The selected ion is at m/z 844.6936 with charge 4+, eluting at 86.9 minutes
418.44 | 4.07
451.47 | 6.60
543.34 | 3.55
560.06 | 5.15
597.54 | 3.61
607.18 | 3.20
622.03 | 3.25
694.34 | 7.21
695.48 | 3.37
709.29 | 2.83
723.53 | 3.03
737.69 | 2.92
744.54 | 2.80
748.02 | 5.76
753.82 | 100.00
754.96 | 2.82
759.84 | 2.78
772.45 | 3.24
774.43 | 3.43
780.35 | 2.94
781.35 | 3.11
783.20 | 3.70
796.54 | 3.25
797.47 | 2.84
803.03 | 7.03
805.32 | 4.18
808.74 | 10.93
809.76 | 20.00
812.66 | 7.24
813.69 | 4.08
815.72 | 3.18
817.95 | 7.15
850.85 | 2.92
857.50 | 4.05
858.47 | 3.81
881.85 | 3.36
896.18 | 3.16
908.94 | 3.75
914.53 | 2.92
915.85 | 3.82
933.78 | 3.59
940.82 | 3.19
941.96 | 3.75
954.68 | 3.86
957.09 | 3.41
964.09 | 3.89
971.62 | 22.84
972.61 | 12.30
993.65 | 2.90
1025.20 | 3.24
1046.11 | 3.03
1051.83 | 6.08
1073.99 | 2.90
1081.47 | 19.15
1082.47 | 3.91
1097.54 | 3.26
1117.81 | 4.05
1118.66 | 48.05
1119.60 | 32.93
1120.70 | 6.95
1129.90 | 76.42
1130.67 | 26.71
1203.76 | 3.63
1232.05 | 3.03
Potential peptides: {"(+304.21)-LFEYGGFPPEANYLFLGDYVDRGK(+304.21)": "90%"}
Molecular formula: C146[13C]14H231N35[15N]2O43
Share of listed intensity explained: 59%
Backbone bonds with an ion: 8 of 23
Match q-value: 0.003
Measured neutral mass: 3374.745 Da
Order taken from the database: F2-E3, P9-G23
Matched peaks:
m/z 451.47: y1
m/z 1081.47: y16^2
m/z 1129.90: y17^2
m/z 753.82: y17^3
m/z 418.44: b1
m/z 694.34: b3
m/z 857.50: b4
m/z 914.53: b5
m/z 971.62: b6
m/z 1118.66: b7
m/z 695.48: b3+i
m/z 972.61: b6+i
m/z 1119.60: b7+i

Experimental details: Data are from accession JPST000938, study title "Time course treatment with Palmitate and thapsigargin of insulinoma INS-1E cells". Sample origin: Rattus rattus. Conditions of this sample: material: INS-1E insulinoma cells; strain: INS-1E. The sample was digested using trypsin. Peptides were fragmented with CID and the spectra were recorded on LTQ Orbitrap Velos. Fragment masses are of low resolution, good to about 0.5 m/z.